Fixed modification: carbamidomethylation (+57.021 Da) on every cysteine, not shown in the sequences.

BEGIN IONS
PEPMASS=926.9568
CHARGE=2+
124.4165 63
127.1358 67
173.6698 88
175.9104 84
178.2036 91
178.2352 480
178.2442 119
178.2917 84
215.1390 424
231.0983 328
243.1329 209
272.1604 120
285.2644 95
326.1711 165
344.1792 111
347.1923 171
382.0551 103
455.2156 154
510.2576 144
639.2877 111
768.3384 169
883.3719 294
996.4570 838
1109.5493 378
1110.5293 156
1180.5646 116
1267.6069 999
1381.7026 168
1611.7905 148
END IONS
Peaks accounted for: 347.1923 = y3, 510.2576 = y4, 639.2877 = y5, 768.3384 = y6, 883.3719 = y7, 996.4570 = y8, 1109.5493 = y9, 1180.5646 = y10, 1267.6069 = y11, 243.1329 = b2, 344.1792 = b3, 326.1711 = b3-18, 455.2156 = b4-18, 215.1390 = a2, 231.0983 = int. ET, 272.1604 = int. ISA
Plausible peptides:
1) LETEISAILDEEYAEK: 0.99
Molecular formula: C81H129N17O32
Precursor error: +0.0 ppm
Order taken from the database: L1-E2, E4-I5, A14-K16

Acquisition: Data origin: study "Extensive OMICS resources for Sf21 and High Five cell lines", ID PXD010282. Species listed for the study: Spodoptera frugiperda and Trichoplusia ni. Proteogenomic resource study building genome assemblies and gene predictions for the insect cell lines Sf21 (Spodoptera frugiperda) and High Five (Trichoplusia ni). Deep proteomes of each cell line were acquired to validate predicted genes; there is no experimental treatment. Conditions of this sample: strain: High Five; material: cells; extract: tryptic peptides, high pH reversed-phase prefractionated; method: MaxQuant Andromeda peak list, HCD FTMS. For digestion, trypsin was used. Charge deconvolution was applied to those fragments whose charge was readable.